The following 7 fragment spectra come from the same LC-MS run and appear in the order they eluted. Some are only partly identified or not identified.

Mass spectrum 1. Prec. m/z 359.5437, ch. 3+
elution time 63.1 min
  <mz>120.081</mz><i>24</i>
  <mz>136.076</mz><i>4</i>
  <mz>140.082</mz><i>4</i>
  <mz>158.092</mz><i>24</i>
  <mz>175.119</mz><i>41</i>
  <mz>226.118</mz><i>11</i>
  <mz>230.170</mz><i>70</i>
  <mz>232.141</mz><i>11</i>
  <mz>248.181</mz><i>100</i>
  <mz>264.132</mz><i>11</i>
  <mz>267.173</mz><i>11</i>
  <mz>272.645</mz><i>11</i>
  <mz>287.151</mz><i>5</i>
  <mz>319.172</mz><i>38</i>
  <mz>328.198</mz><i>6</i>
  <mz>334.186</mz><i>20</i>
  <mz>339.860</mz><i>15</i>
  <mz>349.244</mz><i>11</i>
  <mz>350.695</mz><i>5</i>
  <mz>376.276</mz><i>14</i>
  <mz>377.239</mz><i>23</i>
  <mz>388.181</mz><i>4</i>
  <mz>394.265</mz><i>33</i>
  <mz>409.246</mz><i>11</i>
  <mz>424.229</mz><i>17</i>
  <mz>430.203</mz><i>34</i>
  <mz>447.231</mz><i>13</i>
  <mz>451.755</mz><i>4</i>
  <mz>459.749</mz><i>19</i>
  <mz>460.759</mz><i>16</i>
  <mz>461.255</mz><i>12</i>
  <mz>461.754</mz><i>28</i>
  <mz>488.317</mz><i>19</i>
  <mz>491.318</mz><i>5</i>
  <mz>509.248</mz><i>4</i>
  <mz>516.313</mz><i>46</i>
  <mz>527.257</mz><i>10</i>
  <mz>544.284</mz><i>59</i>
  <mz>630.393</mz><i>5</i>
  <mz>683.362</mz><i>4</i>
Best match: (+229.16)-FRPQSGR
Confidence in the match: 99%
Ions assigned:
  <mz>120.081</mz><i>24</i> (imm(F))
  <mz>136.076</mz><i>4</i> (n/a)
  <mz>140.082</mz><i>4</i> (n/a)
  <mz>158.092</mz><i>24</i> (y1-NH3)
  <mz>175.119</mz><i>41</i> (y1)
  <mz>226.118</mz><i>11</i> (int PQ)
  <mz>230.170</mz><i>70</i> (tag ion)
  <mz>232.141</mz><i>11</i> (y2)
  <mz>248.181</mz><i>100</i> (n/a)
  <mz>264.132</mz><i>11</i> (y5-NH3++)
  <mz>267.173</mz><i>11</i> (b2++)
  <mz>272.645</mz><i>11</i> (y5++)
  <mz>287.151</mz><i>5</i> (n/a)
  <mz>319.172</mz><i>38</i> (y3)
  <mz>328.198</mz><i>6</i> (n/a)
  <mz>334.186</mz><i>20</i> (n/a)
  <mz>339.860</mz><i>15</i> (n/a)
  <mz>349.244</mz><i>11</i> (a1)
  <mz>350.695</mz><i>5</i> (y6++)
  <mz>376.276</mz><i>14</i> (n/a)
  <mz>377.239</mz><i>23</i> (b1)
  <mz>388.181</mz><i>4</i> (n/a)
  <mz>394.265</mz><i>33</i> (n/a)
  <mz>409.246</mz><i>11</i> (n/a)
  <mz>424.229</mz><i>17</i> (n/a)
  <mz>430.203</mz><i>34</i> (y4-NH3)
  <mz>447.231</mz><i>13</i> (y4)
  <mz>451.755</mz><i>4</i> (b6++)
  <mz>459.749</mz><i>19</i> (n/a)
  <mz>460.759</mz><i>16</i> (n/a)
  <mz>461.255</mz><i>12</i> (n/a)
  <mz>461.754</mz><i>28</i> (n/a)
  <mz>488.317</mz><i>19</i> (n/a)
  <mz>491.318</mz><i>5</i> (n/a)
  <mz>509.248</mz><i>4</i> (n/a)
  <mz>516.313</mz><i>46</i> (b2-NH3)
  <mz>527.257</mz><i>10</i> (y5-NH3)
  <mz>544.284</mz><i>59</i> (y5)
  <mz>630.393</mz><i>5</i> (b3)
  <mz>683.362</mz><i>4</i> (y6-NH3)

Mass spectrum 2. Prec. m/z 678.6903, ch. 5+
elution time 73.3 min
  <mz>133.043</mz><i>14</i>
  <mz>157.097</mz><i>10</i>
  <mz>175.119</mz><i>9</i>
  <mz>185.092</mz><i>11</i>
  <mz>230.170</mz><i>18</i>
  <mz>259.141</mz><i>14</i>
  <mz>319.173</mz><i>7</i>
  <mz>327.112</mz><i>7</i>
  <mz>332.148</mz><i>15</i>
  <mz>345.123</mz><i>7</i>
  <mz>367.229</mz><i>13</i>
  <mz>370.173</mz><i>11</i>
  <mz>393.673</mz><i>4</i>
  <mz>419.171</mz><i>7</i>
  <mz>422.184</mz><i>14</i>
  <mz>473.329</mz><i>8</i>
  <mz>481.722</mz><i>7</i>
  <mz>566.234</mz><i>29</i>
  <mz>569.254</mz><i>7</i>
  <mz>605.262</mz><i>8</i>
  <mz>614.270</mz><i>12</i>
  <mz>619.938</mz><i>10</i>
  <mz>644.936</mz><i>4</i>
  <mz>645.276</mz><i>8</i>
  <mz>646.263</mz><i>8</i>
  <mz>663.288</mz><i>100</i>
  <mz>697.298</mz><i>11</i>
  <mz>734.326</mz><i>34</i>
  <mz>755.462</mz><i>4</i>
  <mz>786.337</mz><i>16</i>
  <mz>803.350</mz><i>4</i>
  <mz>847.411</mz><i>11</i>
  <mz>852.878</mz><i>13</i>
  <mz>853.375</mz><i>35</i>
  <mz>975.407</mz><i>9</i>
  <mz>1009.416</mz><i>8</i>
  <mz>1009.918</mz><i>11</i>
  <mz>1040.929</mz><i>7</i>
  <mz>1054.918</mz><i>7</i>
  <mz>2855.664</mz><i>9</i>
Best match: (+229.16)-HSC(+57.02)GDGFC(+57.02)SRPNM(+15.99)C(+57.02)TC(+57.02)PSGQIAPSC(+57.02)GSR via the M+1 peak
Confidence in the match: 55%
Competing matches: (+229.16)-HSC(+57.02)GDGFC(+57.02)SRPN(+0.98)M(+15.99)C(+57.02)TC(+57.02)PSGQIAPSC(+57.02)GSR [15%]; (+229.16)-HSC(+57.02)GDGFC(+57.02)SRPNMC(+57.02)TC(+57.02)P(+15.99)SGQIAPSC(+57.02)GSR via the M+1 peak [10%]; (+229.16)-HSC(+57.02)GDGFC(+57.02)SRP(+15.99)NMC(+57.02)TC(+57.02)PSGQIAPSC(+57.02)GSR via the M+1 peak [5%]
Ions assigned for the leading candidate:
  <mz>133.043</mz><i>14</i> (imm(C(cam)))
  <mz>157.097</mz><i>10</i> (int PS-CO)
  <mz>175.119</mz><i>9</i> (y1)
  <mz>185.092</mz><i>11</i> (int PS)
  <mz>230.170</mz><i>18</i> (tag ion)
  <mz>259.141</mz><i>14</i> (n/a)
  <mz>319.173</mz><i>7</i> (y3)
  <mz>327.112</mz><i>7</i> (int C(+57.02)PS-H2O)
  <mz>332.148</mz><i>15</i> (y6++)
  <mz>345.123</mz><i>7</i> (int C(+57.02)PS)
  <mz>367.229</mz><i>13</i> (b1)
  <mz>370.173</mz><i>11</i> (int PSGQ)
  <mz>393.673</mz><i>4</i> (b5++)
  <mz>419.171</mz><i>7</i> (n/a)
  <mz>422.184</mz><i>14</i> (b6++)
  <mz>473.329</mz><i>8</i> (n/a)
  <mz>481.722</mz><i>7</i> (n/a)
  <mz>566.234</mz><i>29</i> (y5)
  <mz>569.254</mz><i>7</i> (n/a)
  <mz>605.262</mz><i>8</i> (n/a)
  <mz>614.270</mz><i>12</i> (n/a)
  <mz>619.938</mz><i>10</i> (n/a)
  <mz>644.936</mz><i>4</i> (n/a)
  <mz>645.276</mz><i>8</i> (y6-H2O)
  <mz>646.263</mz><i>8</i> (y6-NH3)
  <mz>663.288</mz><i>100</i> (y6)
  <mz>697.298</mz><i>11</i> (b10++)
  <mz>734.326</mz><i>34</i> (y7)
  <mz>755.462</mz><i>4</i> (n/a)
  <mz>786.337</mz><i>16</i> (b5)
  <mz>803.350</mz><i>4</i> (n/a)
  <mz>847.411</mz><i>11</i> (y8)
  <mz>852.878</mz><i>13</i> (n/a)
  <mz>853.375</mz><i>35</i> (n/a)
  <mz>975.407</mz><i>9</i> (n/a)
  <mz>1009.416</mz><i>8</i> (n/a)
  <mz>1009.918</mz><i>11</i> (n/a)
  <mz>1040.929</mz><i>7</i> (n/a)
  <mz>1054.918</mz><i>7</i> (n/a)
  <mz>2855.664</mz><i>9</i> (n/a)

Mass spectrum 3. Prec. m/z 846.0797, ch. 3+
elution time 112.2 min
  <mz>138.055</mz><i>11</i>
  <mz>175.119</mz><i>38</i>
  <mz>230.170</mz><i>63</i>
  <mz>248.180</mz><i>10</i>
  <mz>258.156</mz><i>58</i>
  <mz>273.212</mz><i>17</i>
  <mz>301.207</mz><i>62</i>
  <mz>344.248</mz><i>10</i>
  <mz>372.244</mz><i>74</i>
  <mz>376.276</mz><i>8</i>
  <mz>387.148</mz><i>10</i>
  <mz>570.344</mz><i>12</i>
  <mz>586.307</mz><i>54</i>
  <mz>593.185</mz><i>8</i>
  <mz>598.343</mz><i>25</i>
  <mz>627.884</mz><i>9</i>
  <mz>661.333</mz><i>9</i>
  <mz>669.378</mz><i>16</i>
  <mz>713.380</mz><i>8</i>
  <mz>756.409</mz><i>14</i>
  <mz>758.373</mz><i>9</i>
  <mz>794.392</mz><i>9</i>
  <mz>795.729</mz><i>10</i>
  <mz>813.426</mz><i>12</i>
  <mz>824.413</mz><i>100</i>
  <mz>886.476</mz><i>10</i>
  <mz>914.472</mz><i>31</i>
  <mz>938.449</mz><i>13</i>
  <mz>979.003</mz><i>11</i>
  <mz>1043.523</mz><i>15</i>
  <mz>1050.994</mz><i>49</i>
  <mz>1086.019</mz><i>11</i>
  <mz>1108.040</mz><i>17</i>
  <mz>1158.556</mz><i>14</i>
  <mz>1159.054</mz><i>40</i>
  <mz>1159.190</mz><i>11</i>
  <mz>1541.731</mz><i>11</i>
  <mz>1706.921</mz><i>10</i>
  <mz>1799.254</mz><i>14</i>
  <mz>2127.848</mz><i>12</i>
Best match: (+229.16)-AAPEASGTPSSDAVSRLEEEM(+15.99)R via the M+1 peak
Confidence in the match: 75%
Competing matches: (+229.16)-AAPEASGTP(+15.99)SSDAVSRLEEEMR via the M+1 peak [10%]
Positional isomers that this scan does not fully resolve.
Ions assigned for the leading candidate:
  <mz>138.055</mz><i>11</i> (n/a)
  <mz>175.119</mz><i>38</i> (y1)
  <mz>230.170</mz><i>63</i> (tag ion)
  <mz>248.180</mz><i>10</i> (n/a)
  <mz>258.156</mz><i>58</i> (y2-CH4SO)
  <mz>273.212</mz><i>17</i> (a1)
  <mz>301.207</mz><i>62</i> (b1)
  <mz>344.248</mz><i>10</i> (a2)
  <mz>372.244</mz><i>74</i> (b2)
  <mz>376.276</mz><i>8</i> (n/a)
  <mz>387.148</mz><i>10</i> (int PSSD)
  <mz>570.344</mz><i>12</i> (a4)
  <mz>586.307</mz><i>54</i> (n/a)
  <mz>593.185</mz><i>8</i> (n/a)
  <mz>598.343</mz><i>25</i> (b4)
  <mz>627.884</mz><i>9</i> (n/a)
  <mz>661.333</mz><i>9</i> (n/a)
  <mz>669.378</mz><i>16</i> (b5)
  <mz>713.380</mz><i>8</i> (n/a)
  <mz>756.409</mz><i>14</i> (b6)
  <mz>758.373</mz><i>9</i> (y6-CH4SO)
  <mz>794.392</mz><i>9</i> (n/a)
  <mz>795.729</mz><i>10</i> (n/a)
  <mz>813.426</mz><i>12</i> (b7)
  <mz>824.413</mz><i>100</i> (prec-CH4SO+++)
  <mz>886.476</mz><i>10</i> (n/a)
  <mz>914.472</mz><i>31</i> (b8)
  <mz>938.449</mz><i>13</i> (n/a)
  <mz>979.003</mz><i>11</i> (n/a)
  <mz>1043.523</mz><i>15</i> (n/a)
  <mz>1050.994</mz><i>49</i> (n/a)
  <mz>1086.019</mz><i>11</i> (n/a)
  <mz>1108.040</mz><i>17</i> (n/a)
  <mz>1158.556</mz><i>14</i> (n/a)
  <mz>1159.054</mz><i>40</i> (n/a)
  <mz>1159.190</mz><i>11</i> (n/a)
  <mz>1541.731</mz><i>11</i> (n/a)
  <mz>1706.921</mz><i>10</i> (n/a)
  <mz>1799.254</mz><i>14</i> (n/a)
  <mz>2127.848</mz><i>12</i> (n/a)

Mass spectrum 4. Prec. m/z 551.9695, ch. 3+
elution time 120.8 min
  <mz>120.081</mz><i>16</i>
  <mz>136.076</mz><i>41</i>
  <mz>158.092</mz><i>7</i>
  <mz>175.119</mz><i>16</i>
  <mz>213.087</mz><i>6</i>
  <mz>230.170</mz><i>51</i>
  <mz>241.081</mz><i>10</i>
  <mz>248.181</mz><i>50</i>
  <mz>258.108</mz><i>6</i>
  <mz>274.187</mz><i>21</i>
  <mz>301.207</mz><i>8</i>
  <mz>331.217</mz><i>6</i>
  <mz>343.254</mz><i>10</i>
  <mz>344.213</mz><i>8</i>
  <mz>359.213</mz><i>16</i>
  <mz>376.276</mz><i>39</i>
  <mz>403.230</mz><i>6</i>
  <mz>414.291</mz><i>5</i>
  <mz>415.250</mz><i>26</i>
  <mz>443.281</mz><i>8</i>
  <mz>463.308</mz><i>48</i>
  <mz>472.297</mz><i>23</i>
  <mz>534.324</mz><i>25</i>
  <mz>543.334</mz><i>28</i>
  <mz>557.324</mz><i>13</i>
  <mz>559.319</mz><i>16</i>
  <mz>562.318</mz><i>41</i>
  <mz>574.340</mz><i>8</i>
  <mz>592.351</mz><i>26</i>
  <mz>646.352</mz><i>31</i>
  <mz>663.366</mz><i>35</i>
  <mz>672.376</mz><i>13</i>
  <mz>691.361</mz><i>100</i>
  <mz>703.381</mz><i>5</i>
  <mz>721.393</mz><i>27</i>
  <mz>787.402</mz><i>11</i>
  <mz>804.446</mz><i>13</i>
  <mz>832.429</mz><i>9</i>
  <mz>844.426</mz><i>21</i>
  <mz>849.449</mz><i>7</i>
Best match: (+229.16)-AGGFEIQEESK(+229.16) via the M+1 peak
Confidence in the match: 99%
Ions assigned:
  <mz>120.081</mz><i>16</i> (imm(F))
  <mz>136.076</mz><i>41</i> (n/a)
  <mz>158.092</mz><i>7</i> (n/a)
  <mz>175.119</mz><i>16</i> (n/a)
  <mz>213.087</mz><i>6</i> (n/a)
  <mz>230.170</mz><i>51</i> (tag ion)
  <mz>241.081</mz><i>10</i> (n/a)
  <mz>248.181</mz><i>50</i> (n/a)
  <mz>258.108</mz><i>6</i> (int QE)
  <mz>274.187</mz><i>21</i> (n/a)
  <mz>301.207</mz><i>8</i> (b1)
  <mz>331.217</mz><i>6</i> (n/a)
  <mz>343.254</mz><i>10</i> (n/a)
  <mz>344.213</mz><i>8</i> (n/a)
  <mz>359.213</mz><i>16</i> (n/a)
  <mz>376.276</mz><i>39</i> (y1)
  <mz>403.230</mz><i>6</i> (n/a)
  <mz>414.291</mz><i>5</i> (n/a)
  <mz>415.250</mz><i>26</i> (b3)
  <mz>443.281</mz><i>8</i> (n/a)
  <mz>463.308</mz><i>48</i> (y2)
  <mz>472.297</mz><i>23</i> (n/a)
  <mz>534.324</mz><i>25</i> (a4)
  <mz>543.334</mz><i>28</i> (n/a)
  <mz>557.324</mz><i>13</i> (n/a)
  <mz>559.319</mz><i>16</i> (n/a)
  <mz>562.318</mz><i>41</i> (b4)
  <mz>574.340</mz><i>8</i> (y3-H2O)
  <mz>592.351</mz><i>26</i> (y3)
  <mz>646.352</mz><i>31</i> (n/a)
  <mz>663.366</mz><i>35</i> (a5)
  <mz>672.376</mz><i>13</i> (n/a)
  <mz>691.361</mz><i>100</i> (b5)
  <mz>703.381</mz><i>5</i> (y4-H2O)
  <mz>721.393</mz><i>27</i> (y4)
  <mz>787.402</mz><i>11</i> (n/a)
  <mz>804.446</mz><i>13</i> (b6)
  <mz>832.429</mz><i>9</i> (y5-NH3)
  <mz>844.426</mz><i>21</i> (n/a)
  <mz>849.449</mz><i>7</i> (y5)

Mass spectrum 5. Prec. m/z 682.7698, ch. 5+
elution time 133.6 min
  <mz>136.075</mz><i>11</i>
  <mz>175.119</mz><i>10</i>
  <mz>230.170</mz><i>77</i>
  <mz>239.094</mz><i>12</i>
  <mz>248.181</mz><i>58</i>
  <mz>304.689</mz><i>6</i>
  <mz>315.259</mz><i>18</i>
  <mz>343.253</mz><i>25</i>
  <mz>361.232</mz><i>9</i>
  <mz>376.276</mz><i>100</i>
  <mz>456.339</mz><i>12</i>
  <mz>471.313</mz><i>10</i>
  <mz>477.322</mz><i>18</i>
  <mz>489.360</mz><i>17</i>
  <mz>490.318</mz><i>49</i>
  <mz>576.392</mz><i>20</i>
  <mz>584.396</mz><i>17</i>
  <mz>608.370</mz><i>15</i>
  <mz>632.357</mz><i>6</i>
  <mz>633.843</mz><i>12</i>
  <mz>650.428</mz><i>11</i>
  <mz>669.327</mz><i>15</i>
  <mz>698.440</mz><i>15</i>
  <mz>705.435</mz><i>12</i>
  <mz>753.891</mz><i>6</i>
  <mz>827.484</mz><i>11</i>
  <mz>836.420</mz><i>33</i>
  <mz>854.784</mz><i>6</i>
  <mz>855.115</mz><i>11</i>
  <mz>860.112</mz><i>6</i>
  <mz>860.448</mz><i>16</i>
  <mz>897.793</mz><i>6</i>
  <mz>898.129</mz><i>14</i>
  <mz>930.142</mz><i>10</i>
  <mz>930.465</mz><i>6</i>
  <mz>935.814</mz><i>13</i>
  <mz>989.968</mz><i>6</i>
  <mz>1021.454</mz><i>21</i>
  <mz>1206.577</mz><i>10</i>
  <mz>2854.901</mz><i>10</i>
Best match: (+229.16)-ILQNEPLPERLEVNGRESEEENLNK(+229.16) via the M+2 peak
Confidence in the match: 80%
Competing matches: (+229.16)-ILQNEPLPERLEVN(+0.98)GRESEEENLNK(+229.16) via the M+1 peak [10%]
Deamidation and a 13C precursor both add about 1 Da.
Ions assigned for the leading candidate:
  <mz>136.075</mz><i>11</i> (n/a)
  <mz>175.119</mz><i>10</i> (n/a)
  <mz>230.170</mz><i>77</i> (tag ion)
  <mz>239.094</mz><i>12</i> (n/a)
  <mz>248.181</mz><i>58</i> (n/a)
  <mz>304.689</mz><i>6</i> (n/a)
  <mz>315.259</mz><i>18</i> (a1)
  <mz>343.253</mz><i>25</i> (b1)
  <mz>361.232</mz><i>9</i> (n/a)
  <mz>376.276</mz><i>100</i> (y1)
  <mz>456.339</mz><i>12</i> (b2)
  <mz>471.313</mz><i>10</i> (n/a)
  <mz>477.322</mz><i>18</i> (n/a)
  <mz>489.360</mz><i>17</i> (n/a)
  <mz>490.318</mz><i>49</i> (y2)
  <mz>576.392</mz><i>20</i> (n/a)
  <mz>584.396</mz><i>17</i> (b3)
  <mz>608.370</mz><i>15</i> (n/a)
  <mz>632.357</mz><i>6</i> (n/a)
  <mz>633.843</mz><i>12</i> (n/a)
  <mz>650.428</mz><i>11</i> (n/a)
  <mz>669.327</mz><i>15</i> (n/a)
  <mz>698.440</mz><i>15</i> (b4)
  <mz>705.435</mz><i>12</i> (n/a)
  <mz>753.891</mz><i>6</i> (n/a)
  <mz>827.484</mz><i>11</i> (b5)
  <mz>836.420</mz><i>33</i> (n/a)
  <mz>854.784</mz><i>6</i> (b20+++)
  <mz>855.115</mz><i>11</i> (b20+++ isotope)
  <mz>860.112</mz><i>6</i> (n/a)
  <mz>860.448</mz><i>16</i> (n/a)
  <mz>897.793</mz><i>6</i> (b21+++)
  <mz>898.129</mz><i>14</i> (b21+++ isotope)
  <mz>930.142</mz><i>10</i> (n/a)
  <mz>930.465</mz><i>6</i> (n/a)
  <mz>935.814</mz><i>13</i> (b22+++)
  <mz>989.968</mz><i>6</i> (n/a)
  <mz>1021.454</mz><i>21</i> (n/a)
  <mz>1206.577</mz><i>10</i> (n/a)
  <mz>2854.901</mz><i>10</i> (n/a)

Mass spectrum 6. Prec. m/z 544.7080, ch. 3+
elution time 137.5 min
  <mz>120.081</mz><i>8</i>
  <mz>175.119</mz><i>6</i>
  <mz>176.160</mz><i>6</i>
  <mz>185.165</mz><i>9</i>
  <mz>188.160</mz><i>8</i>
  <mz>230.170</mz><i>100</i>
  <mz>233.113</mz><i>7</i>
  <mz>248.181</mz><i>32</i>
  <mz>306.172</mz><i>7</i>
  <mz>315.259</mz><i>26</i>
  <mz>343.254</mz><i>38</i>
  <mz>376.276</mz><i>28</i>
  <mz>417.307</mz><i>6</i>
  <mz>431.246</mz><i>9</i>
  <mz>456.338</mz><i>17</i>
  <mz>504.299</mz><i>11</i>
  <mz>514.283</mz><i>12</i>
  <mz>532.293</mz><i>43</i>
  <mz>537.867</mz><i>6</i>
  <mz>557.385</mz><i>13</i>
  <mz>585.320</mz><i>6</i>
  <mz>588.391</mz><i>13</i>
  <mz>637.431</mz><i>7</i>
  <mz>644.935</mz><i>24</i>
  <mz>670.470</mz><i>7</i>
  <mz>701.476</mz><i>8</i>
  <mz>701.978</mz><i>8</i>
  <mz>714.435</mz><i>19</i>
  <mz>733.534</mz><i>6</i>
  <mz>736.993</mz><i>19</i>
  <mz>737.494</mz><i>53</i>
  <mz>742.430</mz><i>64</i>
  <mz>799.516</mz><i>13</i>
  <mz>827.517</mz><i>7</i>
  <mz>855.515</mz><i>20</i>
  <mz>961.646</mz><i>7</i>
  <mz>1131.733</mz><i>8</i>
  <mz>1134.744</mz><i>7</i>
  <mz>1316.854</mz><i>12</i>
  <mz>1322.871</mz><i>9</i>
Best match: (+229.16)-ILTIEVK(+229.16)K(+229.16) via the M+1 peak
Confidence in the match: 99%
Ions assigned:
  <mz>120.081</mz><i>8</i> (n/a)
  <mz>175.119</mz><i>6</i> (n/a)
  <mz>176.160</mz><i>6</i> (n/a)
  <mz>185.165</mz><i>9</i> (n/a)
  <mz>188.160</mz><i>8</i> (n/a)
  <mz>230.170</mz><i>100</i> (tag ion)
  <mz>233.113</mz><i>7</i> (n/a)
  <mz>248.181</mz><i>32</i> (n/a)
  <mz>306.172</mz><i>7</i> (n/a)
  <mz>315.259</mz><i>26</i> (a1)
  <mz>343.254</mz><i>38</i> (b1)
  <mz>376.276</mz><i>28</i> (y1)
  <mz>417.307</mz><i>6</i> (n/a)
  <mz>431.246</mz><i>9</i> (n/a)
  <mz>456.338</mz><i>17</i> (b2)
  <mz>504.299</mz><i>11</i> (n/a)
  <mz>514.283</mz><i>12</i> (n/a)
  <mz>532.293</mz><i>43</i> (n/a)
  <mz>537.867</mz><i>6</i> (y5++)
  <mz>557.385</mz><i>13</i> (b3)
  <mz>585.320</mz><i>6</i> (n/a)
  <mz>588.391</mz><i>13</i> (y6++)
  <mz>637.431</mz><i>7</i> (n/a)
  <mz>644.935</mz><i>24</i> (y7++)
  <mz>670.470</mz><i>7</i> (b4)
  <mz>701.476</mz><i>8</i> (n/a)
  <mz>701.978</mz><i>8</i> (n/a)
  <mz>714.435</mz><i>19</i> (n/a)
  <mz>733.534</mz><i>6</i> (y2)
  <mz>736.993</mz><i>19</i> (n/a)
  <mz>737.494</mz><i>53</i> (n/a)
  <mz>742.430</mz><i>64</i> (n/a)
  <mz>799.516</mz><i>13</i> (b5)
  <mz>827.517</mz><i>7</i> (n/a)
  <mz>855.515</mz><i>20</i> (n/a)
  <mz>961.646</mz><i>7</i> (y4)
  <mz>1131.733</mz><i>8</i> (n/a)
  <mz>1134.744</mz><i>7</i> (n/a)
  <mz>1316.854</mz><i>12</i> (n/a)
  <mz>1322.871</mz><i>9</i> (n/a)

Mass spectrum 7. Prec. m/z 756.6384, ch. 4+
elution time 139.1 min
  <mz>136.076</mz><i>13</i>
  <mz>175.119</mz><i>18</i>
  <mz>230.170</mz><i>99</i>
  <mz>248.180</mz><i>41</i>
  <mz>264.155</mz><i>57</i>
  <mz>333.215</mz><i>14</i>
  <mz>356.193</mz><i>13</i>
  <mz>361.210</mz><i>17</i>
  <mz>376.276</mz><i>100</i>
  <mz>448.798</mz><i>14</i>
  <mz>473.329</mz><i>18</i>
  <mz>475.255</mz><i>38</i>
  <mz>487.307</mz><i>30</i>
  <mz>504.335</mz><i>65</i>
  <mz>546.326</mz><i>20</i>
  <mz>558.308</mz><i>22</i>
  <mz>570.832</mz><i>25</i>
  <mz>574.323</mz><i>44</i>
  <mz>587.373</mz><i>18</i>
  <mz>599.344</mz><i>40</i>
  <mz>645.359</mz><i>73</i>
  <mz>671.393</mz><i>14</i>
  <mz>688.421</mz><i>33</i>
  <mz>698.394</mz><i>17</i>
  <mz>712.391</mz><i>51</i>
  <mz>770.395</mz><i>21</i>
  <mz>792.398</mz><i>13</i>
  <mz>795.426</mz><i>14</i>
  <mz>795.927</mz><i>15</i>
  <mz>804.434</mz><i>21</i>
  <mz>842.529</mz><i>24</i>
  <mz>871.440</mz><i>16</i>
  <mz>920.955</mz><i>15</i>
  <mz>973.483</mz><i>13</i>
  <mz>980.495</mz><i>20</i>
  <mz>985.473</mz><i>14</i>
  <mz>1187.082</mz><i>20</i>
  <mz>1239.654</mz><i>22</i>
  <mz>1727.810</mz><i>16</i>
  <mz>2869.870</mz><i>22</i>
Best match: (+229.16)-MNVAPAC(+57.02)LPERDWAESTLM(+15.99)TQK(+229.16) via the M+1 peak
Confidence in the match: 90%
Ions assigned:
  <mz>136.076</mz><i>13</i> (n/a)
  <mz>175.119</mz><i>18</i> (n/a)
  <mz>230.170</mz><i>99</i> (tag ion)
  <mz>248.180</mz><i>41</i> (n/a)
  <mz>264.155</mz><i>57</i> (n/a)
  <mz>333.215</mz><i>14</i> (a1)
  <mz>356.193</mz><i>13</i> (n/a)
  <mz>361.210</mz><i>17</i> (b1)
  <mz>376.276</mz><i>100</i> (y1)
  <mz>448.798</mz><i>14</i> (n/a)
  <mz>473.329</mz><i>18</i> (n/a)
  <mz>475.255</mz><i>38</i> (b2)
  <mz>487.307</mz><i>30</i> (y2-NH3)
  <mz>504.335</mz><i>65</i> (y2)
  <mz>546.326</mz><i>20</i> (a3)
  <mz>558.308</mz><i>22</i> (n/a)
  <mz>570.832</mz><i>25</i> (n/a)
  <mz>574.323</mz><i>44</i> (b3)
  <mz>587.373</mz><i>18</i> (y3-H2O)
  <mz>599.344</mz><i>40</i> (n/a)
  <mz>645.359</mz><i>73</i> (b4)
  <mz>671.393</mz><i>14</i> (n/a)
  <mz>688.421</mz><i>33</i> (y4-CH4SO)
  <mz>698.394</mz><i>17</i> (n/a)
  <mz>712.391</mz><i>51</i> (n/a)
  <mz>770.395</mz><i>21</i> (n/a)
  <mz>792.398</mz><i>13</i> (b12++)
  <mz>795.426</mz><i>14</i> (n/a)
  <mz>795.927</mz><i>15</i> (n/a)
  <mz>804.434</mz><i>21</i> (n/a)
  <mz>842.529</mz><i>24</i> (n/a)
  <mz>871.440</mz><i>16</i> (n/a)
  <mz>920.955</mz><i>15</i> (b14++)
  <mz>973.483</mz><i>13</i> (b7)
  <mz>980.495</mz><i>20</i> (n/a)
  <mz>985.473</mz><i>14</i> (b15++)
  <mz>1187.082</mz><i>20</i> (n/a)
  <mz>1239.654</mz><i>22</i> (n/a)
  <mz>1727.810</mz><i>16</i> (n/a)
  <mz>2869.870</mz><i>22</i> (n/a)

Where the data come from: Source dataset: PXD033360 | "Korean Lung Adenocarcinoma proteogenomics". Species sampled: Homo sapiens. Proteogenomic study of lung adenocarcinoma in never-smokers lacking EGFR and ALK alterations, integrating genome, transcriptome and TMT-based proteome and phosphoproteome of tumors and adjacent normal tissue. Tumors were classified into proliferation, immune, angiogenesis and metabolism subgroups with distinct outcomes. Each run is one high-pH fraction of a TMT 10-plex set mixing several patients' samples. Enzymatic digestion was performed using trypsin. The measurements used Q Exactive as the mass spectrometer and HCD for fragmentation.